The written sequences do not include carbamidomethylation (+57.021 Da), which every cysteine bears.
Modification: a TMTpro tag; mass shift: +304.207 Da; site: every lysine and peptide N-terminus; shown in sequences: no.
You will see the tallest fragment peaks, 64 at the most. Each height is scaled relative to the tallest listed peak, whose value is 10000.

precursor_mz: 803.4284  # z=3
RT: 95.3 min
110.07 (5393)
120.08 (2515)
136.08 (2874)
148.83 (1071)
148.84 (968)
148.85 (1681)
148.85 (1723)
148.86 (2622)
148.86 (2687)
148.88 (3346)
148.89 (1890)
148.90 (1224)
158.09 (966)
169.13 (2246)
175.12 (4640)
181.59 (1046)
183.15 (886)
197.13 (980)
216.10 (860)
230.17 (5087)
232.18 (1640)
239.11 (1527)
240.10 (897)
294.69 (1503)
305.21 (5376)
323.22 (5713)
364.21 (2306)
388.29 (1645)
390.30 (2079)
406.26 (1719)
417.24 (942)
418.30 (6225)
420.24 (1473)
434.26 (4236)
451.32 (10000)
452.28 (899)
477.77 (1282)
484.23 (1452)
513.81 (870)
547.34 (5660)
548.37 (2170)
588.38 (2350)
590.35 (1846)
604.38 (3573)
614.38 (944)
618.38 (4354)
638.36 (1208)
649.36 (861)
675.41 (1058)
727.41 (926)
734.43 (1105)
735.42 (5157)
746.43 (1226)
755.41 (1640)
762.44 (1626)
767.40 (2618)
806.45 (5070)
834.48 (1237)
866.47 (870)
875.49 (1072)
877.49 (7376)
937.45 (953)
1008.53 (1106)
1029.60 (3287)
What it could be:
1. LWMAAMQQDPVASSHK [almost certain]
Calculated mass: 2407.2638 Da | Precursor error: -0.2 ppm | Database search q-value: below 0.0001 | Observed mass: 2407.263 Da | Order not fixed by the main ion series: Q7-D9, P10-V11
Marked peaks: y1 = 451.32; b5 = 877.49; b1 = 418.30; imm H = 110.07; cleaved tag = 305.21; b3 = 735.42; b4 = 806.45; b2 = 604.38; y7 = 1029.60; y2 = 588.38; a1 = 390.30; y4 = 762.44; y2^2+ = 294.69; b6 = 1008.53; y3 = 675.41; y5^2+ = 417.24

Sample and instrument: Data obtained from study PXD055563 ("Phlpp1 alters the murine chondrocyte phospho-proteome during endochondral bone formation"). The biological material was derived from Mus musculus. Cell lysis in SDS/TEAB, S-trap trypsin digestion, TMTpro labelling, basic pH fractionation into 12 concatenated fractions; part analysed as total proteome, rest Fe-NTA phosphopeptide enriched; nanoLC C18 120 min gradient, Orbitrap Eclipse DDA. Conditions of this sample: material: chondrocytes; extract: total protein (unenriched); fraction: 09. Digestion of the proteins employed trypsin.